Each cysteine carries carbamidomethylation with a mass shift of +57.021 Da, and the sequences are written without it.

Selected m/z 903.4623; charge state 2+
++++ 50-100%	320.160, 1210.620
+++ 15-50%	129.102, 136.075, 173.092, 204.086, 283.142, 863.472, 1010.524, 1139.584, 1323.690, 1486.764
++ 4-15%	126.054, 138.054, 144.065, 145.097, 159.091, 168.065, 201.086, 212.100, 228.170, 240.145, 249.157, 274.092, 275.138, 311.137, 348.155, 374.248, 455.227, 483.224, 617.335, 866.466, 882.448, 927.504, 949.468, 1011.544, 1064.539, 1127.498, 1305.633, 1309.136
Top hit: TAFYLAEFFVNEARK (0.99)
Formula: C86H124N20O23 | Precursor neutral mass: 1804.910 Da | Residues the ladder does not order: T1-A2, E7-F8, F9-V10, N11-E12, A13-K15
Peak identities: 374.248 y3+; 617.335 y5+; 863.472 y7+; 1139.584 y9+; 1210.620 y10+; 1323.690 y11+; 1486.764 y12+; 173.092 b2+; 320.160 b3+; 483.224 b4+; 129.102 y1-H2O+; 145.097 a2+; 455.227 a4+; 201.086 int(AE); 283.142 int(FY-CO); 311.137 int(FY); 348.155 int(AEF); 136.075 immonium Y

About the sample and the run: The sample material stems from Homo sapiens. Proteolysis: trypsin. The technique used to fragment the peptides was HCD.